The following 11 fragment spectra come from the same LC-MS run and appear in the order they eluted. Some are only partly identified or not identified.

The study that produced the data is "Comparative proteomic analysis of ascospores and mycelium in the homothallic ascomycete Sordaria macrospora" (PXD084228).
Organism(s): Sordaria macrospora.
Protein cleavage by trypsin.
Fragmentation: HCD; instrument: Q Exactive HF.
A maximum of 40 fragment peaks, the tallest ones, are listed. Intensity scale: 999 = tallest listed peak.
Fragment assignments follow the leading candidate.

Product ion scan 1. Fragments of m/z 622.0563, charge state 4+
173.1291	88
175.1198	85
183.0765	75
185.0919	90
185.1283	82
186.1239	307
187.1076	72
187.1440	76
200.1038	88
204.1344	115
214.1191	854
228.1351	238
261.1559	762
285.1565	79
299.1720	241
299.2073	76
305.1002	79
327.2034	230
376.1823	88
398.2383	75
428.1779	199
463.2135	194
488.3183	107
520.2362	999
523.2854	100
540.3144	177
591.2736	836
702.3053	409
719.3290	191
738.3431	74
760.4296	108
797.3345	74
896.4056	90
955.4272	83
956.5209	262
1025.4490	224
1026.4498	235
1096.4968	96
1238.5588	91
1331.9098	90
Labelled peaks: 185.1283 is internal AL; 186.1239 is a3; 187.1076 is y2-NH3; 200.1038 is internal AQ; 204.1344 is y2; 214.1191 is b3; 228.1351 is internal LN; 261.1559 is y3; 285.1565 is internal NVA; 299.1720 is internal ALN; 299.2073 is a4; 327.2034 is b4; 376.1823 is y4; 398.2383 is internal ALNV; 463.2135 is y5; 520.2362 is y6; 523.2854 is b6-NH3; 540.3144 is b6; 591.2736 is y7; 702.3053 is y8-NH3; 719.3290 is y8
Top candidate: AAALNVASESLGHDVEAQQAGSDGGK via the M+3 peak - 90%
Intensity explained: 74%
Protein: Uncharacterized protein (SMACR_08461, A0A8S8ZEN4)
Position in protein: 620-645

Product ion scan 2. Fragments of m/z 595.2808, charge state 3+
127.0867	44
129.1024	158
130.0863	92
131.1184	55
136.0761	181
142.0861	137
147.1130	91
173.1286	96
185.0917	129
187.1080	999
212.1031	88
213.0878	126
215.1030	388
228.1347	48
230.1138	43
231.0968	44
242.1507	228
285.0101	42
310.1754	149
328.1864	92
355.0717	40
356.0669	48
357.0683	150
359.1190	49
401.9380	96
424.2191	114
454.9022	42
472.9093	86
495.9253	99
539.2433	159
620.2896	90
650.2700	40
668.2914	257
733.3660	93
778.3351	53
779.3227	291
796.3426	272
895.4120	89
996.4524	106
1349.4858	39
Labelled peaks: 129.1024 is y1-H2O; 130.0863 is y1-NH3; 136.0761 is Imm-Y; 147.1130 is y1; 187.1080 is a2; 213.0878 is internal Q[Deamidated]T-H2O; 215.1030 is b2; 228.1347 is internal VQ; 231.0968 is internal Q[Deamidated]T; 310.1754 is y2; 328.1864 is b3; 359.1190 is internal EDN; 424.2191 is y3; 539.2433 is y4; 650.2700 is y5-H2O; 668.2914 is y5; 778.3351 is y6-H2O; 779.3227 is y6-NH3; 796.3426 is y6; 895.4120 is y7; 996.4524 is y8
Top candidate: DVLQ[Deamidated]TTETVQEDNYK - 65%; else DVLQTTETVQEDNYK via the M+1 peak - 25%
Either deamidation, or the instrument picked a heavier isotope.
Protein: FAD-binding PCMH-type domain-containing protein (SMACR_07193, A0A8S8ZNW0)
Position in protein: 443-457

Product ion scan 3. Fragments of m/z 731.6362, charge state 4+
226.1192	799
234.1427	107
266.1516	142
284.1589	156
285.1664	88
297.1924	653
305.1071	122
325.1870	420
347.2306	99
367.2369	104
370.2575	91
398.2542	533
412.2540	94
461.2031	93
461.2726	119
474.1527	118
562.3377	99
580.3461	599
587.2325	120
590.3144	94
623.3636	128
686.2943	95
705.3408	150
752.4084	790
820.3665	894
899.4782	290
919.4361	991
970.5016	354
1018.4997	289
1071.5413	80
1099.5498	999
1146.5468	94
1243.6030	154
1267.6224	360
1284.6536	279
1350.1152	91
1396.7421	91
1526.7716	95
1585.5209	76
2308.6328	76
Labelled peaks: 226.1192 is internal PGA; 234.1427 is y2; 266.1516 is internal PSV-H2O; 284.1589 is internal PSV; 285.1664 is b2; 297.1924 is internal PAK; 325.1870 is internal VPGA; 347.2306 is y3; 370.2575 is a3; 398.2542 is b3; 412.2540 is internal KPSV; 461.2726 is y4; 580.3461 is internal PAKPSV; 590.3144 is y5; 623.3636 is b6; 705.3408 is y6; 752.4084 is b7; 820.3665 is y7; 899.4782 is b8; 919.4361 is y8; 970.5016 is b9; 1018.4997 is y9; 1071.5413 is y10-H2O; 1099.5498 is b10; 1146.5468 is y11; 1243.6030 is y12; 1267.6224 is b12; 1526.7716 is y15
Top candidate: RQIPGAEFAEPAKPSVPGAVVDDENLSK via the M+2 peak - 99%
Intensity explained: 88%
Protein: Eukaryotic translation initiation factor 2A (SMACR_06419, A0A8S8ZIL4)
Position in protein: 497-524

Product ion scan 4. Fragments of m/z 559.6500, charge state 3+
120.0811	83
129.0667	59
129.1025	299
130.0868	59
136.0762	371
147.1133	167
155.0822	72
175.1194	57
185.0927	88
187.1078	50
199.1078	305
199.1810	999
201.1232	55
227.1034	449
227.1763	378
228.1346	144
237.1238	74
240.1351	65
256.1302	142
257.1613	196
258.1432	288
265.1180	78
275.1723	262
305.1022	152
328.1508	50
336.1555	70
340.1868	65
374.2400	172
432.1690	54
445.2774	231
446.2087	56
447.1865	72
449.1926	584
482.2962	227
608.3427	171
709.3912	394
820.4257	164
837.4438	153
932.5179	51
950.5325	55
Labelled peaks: 129.1025 is y1-H2O; 130.0868 is y1-NH3; 136.0762 is Imm-Y; 147.1133 is y1; 199.1078 is internal TP; 199.1810 is a2; 227.1034 is internal PE; 227.1763 is b2; 228.1346 is internal VQ; 237.1238 is internal TY-CO; 257.1613 is y2-H2O; 258.1432 is y2-NH3; 265.1180 is internal TY; 275.1723 is y2; 328.1508 is internal TPE; 336.1555 is internal TYA; 340.1868 is internal PEL; 374.2400 is y3; 445.2774 is y4; 482.2962 is b5-H2O; 608.3427 is y5; 709.3912 is y6; 820.4257 is y7-NH3; 837.4438 is y7; 932.5179 is y8-H2O; 950.5325 is y8
Top candidate: LIATTPELQTYAVQK via the M+1 peak - 99%
Intensity explained: 79%
Protein: AP-1 complex subunit gamma (SMACR_04465, A0A8S8ZWY4)
Position in protein: 449-463

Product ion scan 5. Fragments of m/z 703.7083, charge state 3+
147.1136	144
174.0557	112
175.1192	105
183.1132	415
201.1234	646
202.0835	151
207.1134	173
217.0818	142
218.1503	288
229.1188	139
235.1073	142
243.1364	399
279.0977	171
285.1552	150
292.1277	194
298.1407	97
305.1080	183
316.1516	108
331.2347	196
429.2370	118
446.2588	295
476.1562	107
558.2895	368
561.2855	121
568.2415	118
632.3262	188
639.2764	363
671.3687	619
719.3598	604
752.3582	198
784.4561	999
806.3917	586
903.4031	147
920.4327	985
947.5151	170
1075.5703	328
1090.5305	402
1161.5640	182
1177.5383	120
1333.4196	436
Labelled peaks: 147.1136 is y1; 201.1234 is y2-NH3; 202.0835 is internal NS; 207.1134 is internal YA-CO; 218.1503 is y2; 229.1188 is internal DI; 235.1073 is internal YA; 285.1552 is internal GIN; 292.1277 is internal YAG; 298.1407 is internal DSI-H2O; 316.1516 is internal DSI; 331.2347 is y3; 429.2370 is y4-NH3; 446.2588 is y4; 558.2895 is b5; 561.2855 is y5; 632.3262 is y6; 671.3687 is b6; 719.3598 is y7; 784.4561 is b7; 806.3917 is y8; 903.4031 is y9-NH3; 920.4327 is y9; 947.5151 is b8; 1075.5703 is b10; 1090.5305 is y11; 1161.5640 is y12
Top candidate: NKDSILLYAGINSSADDIAK via the M+1 peak - 99%
Intensity explained: 75%
Protein: Guanine nucleotide-exchange factor SEC12 (SMACR_06448, A0A8S8ZIM4)
Position in protein: 80-99

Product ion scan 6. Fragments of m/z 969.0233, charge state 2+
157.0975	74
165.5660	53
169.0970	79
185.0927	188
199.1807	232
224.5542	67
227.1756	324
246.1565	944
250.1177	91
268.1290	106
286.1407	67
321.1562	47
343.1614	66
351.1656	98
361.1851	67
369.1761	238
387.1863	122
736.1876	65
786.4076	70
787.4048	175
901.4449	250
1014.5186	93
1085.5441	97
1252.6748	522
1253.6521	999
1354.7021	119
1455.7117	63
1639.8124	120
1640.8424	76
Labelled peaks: 157.0975 is internal PS-CO; 169.0970 is internal AP; 185.0927 is internal PS; 199.1807 is a2; 227.1756 is b2; 246.1565 is y2; 268.1290 is internal PST-H2O; 286.1407 is internal PST; 361.1851 is y3; 387.1863 is internal PSTT; 787.4048 is y7; 901.4449 is y8; 1014.5186 is y9; 1085.5441 is y10; 1253.6521 is y12; 1354.7021 is y13; 1639.8124 is y16
Top candidate: ILAPSTTPAAINPSELN[Deamidated]AR - 99%
Intensity explained: 74%
Protein: Ribosome-associated complex subunit SSZ1 (SMACR_01370, A0A8S8ZW18)
Position in protein: 370-388

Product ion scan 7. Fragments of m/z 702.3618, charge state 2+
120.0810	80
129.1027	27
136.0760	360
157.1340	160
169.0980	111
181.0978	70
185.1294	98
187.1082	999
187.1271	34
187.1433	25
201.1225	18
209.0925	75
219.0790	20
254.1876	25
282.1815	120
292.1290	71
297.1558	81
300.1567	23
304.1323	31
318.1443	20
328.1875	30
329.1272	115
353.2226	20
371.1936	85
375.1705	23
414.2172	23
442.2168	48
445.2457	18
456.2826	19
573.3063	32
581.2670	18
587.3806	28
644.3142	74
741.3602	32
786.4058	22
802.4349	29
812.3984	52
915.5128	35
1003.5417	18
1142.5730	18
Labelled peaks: 136.0760 is Imm-Y; 157.1340 is a2; 169.0980 is y2-H2O; 185.1294 is b2; 187.1082 is y2; 282.1815 is internal PAI; 292.1290 is internal YQ; 297.1558 is y3-H2O; 300.1567 is internal IEG; 329.1272 is internal C[Carbamidomethyl]PA; 371.1936 is b4; 445.2457 is internal PAIY; 573.3063 is internal PAIYQ; 644.3142 is b6; 741.3602 is b7; 812.3984 is b8
Top candidate: AIEGLC[Carbamidomethyl]PAIYQPA via the M+1 peak - 99%
Intensity explained: 76%
Protein: Carboxylic ester hydrolase (SMACR_04696, A0A8S8ZTG2)
Position in protein: 582-594

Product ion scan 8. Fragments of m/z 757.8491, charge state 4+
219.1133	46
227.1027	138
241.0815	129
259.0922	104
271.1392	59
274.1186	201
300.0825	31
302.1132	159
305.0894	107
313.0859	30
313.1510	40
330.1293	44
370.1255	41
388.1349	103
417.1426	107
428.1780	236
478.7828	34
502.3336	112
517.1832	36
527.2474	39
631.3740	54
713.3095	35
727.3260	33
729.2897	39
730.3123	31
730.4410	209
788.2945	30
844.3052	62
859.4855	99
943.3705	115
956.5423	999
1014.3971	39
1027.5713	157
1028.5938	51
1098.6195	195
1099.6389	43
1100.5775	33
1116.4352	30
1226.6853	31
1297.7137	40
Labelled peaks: 227.1027 is internal PE; 241.0815 is internal EE-H2O; 259.0922 is internal EE; 271.1392 is internal AAQ; 274.1186 is a2; 302.1132 is b2; 313.1510 is internal PSQ; 330.1293 is internal AEE; 370.1255 is internal EEE-H2O; 388.1349 is internal EEE; 417.1426 is b3; 428.1780 is internal DPSQ; 478.7828 is y8^2; 502.3336 is y4; 527.2474 is internal PSQDV; 631.3740 is y5; 729.2897 is b6; 730.4410 is y6; 844.3052 is b7; 859.4855 is y7; 943.3705 is b8; 956.5423 is y8; 1014.3971 is b9; 1027.5713 is y9; 1098.6195 is y10; 1226.6853 is y11; 1297.7137 is y12
Top candidate: DWDPSQDVAEEEEEAAQAAPEVELTIR via the M+1 peak - 98%
Intensity explained: 87%
Protein: Probable endonuclease LCL3 (SMACR_05033, A0A8S9A2R0)
Position in protein: 615-641

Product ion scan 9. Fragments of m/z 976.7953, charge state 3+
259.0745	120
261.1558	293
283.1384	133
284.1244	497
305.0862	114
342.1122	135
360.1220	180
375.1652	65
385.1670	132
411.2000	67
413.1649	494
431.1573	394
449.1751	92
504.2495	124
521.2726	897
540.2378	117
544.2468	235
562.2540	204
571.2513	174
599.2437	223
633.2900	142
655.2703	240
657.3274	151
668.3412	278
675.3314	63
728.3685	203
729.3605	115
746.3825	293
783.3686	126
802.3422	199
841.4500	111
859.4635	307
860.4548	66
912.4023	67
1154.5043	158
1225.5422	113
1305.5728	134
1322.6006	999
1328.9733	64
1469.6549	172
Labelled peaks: 259.0745 is b2-H2O; 261.1558 is y2; 283.1384 is internal PAN; 284.1244 is internal PAD; 360.1220 is b3-H2O; 375.1652 is internal PYN; 411.2000 is internal PANQ; 413.1649 is internal PADE; 431.1573 is b4-H2O; 449.1751 is b4; 504.2495 is y4-NH3; 521.2726 is y4; 540.2378 is internal PANQE; 544.2468 is b5-H2O; 562.2540 is b5; 599.2437 is internal PADEW; 655.2703 is internal PANQED; 657.3274 is b6-H2O; 668.3412 is y5; 675.3314 is b6; 728.3685 is b7-H2O; 746.3825 is b7; 783.3686 is y6; 841.4500 is b8-H2O; 859.4635 is b8; 912.4023 is y7; 1154.5043 is y9; 1225.5422 is y10; 1305.5728 is y11-NH3; 1322.6006 is y11; 1469.6549 is y12
Top candidate: EM[Oxidation]TAILALPADEWFPANQEDFPYNK via the M+2 peak - 99%
Intensity explained: 87%
Protein: Carrier domain-containing protein (SMACR_07671, A0A8S9A141)
Position in protein: 143-167

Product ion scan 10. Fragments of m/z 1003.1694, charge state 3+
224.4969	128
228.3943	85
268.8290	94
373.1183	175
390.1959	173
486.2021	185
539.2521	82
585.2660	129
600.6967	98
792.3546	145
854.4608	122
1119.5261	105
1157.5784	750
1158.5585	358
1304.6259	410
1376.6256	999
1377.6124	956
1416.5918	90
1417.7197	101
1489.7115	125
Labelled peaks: 373.1183 is internal PC[Carbamidomethyl]D; 390.1959 is y4; 486.2021 is internal LPC[Carbamidomethyl]D; 585.2660 is internal PC[Carbamidomethyl]DLV; 792.3546 is y7; 854.4608 is b8; 1119.5261 is y10; 1157.5784 is b11; 1304.6259 is b12; 1376.6256 is y12; 1417.7197 is b13; 1489.7115 is y13
Top candidate: LPEVQSTVTSDFLVLPC[Carbamidomethyl]DLVC[Carbamidomethyl]ELGADK via the M+2 peak - 90%
Intensity explained: 64%
Protein: Mannose-1-phosphate guanyltransferase (SMACR_07787, A0A8S8ZMK7)
Position in protein: 112-138

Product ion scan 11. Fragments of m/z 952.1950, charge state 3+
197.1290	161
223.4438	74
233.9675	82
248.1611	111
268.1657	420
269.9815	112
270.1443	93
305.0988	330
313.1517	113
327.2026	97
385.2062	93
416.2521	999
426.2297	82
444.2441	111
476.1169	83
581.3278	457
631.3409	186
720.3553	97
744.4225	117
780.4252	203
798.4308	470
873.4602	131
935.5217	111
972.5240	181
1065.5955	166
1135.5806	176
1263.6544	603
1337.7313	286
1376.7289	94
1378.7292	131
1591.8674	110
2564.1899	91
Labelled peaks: 197.1290 is internal VP; 248.1611 is y2; 268.1657 is internal PVA; 270.1443 is internal PAT; 313.1517 is b3-H2O; 385.2062 is internal AVVD; 416.2521 is y4; 426.2297 is b4-H2O; 444.2441 is b4; 581.3278 is internal PVAVVD; 631.3409 is y6; 744.4225 is y7; 780.4252 is b8-H2O; 798.4308 is b8; 873.4602 is y8; 972.5240 is y9; 1065.5955 is b11; 1135.5806 is y10; 1263.6544 is y12; 1376.7289 is y13
Top candidate: QTTLPTGVPVAVVDVLGAYVELSQPATK via the M+1 peak - 90%
Intensity explained: 76%
Protein: Bifunctional cytochrome P450/NADPH--P450 reductase (SMACR_07143, A0A8S8ZDS1)
Position in protein: 759-786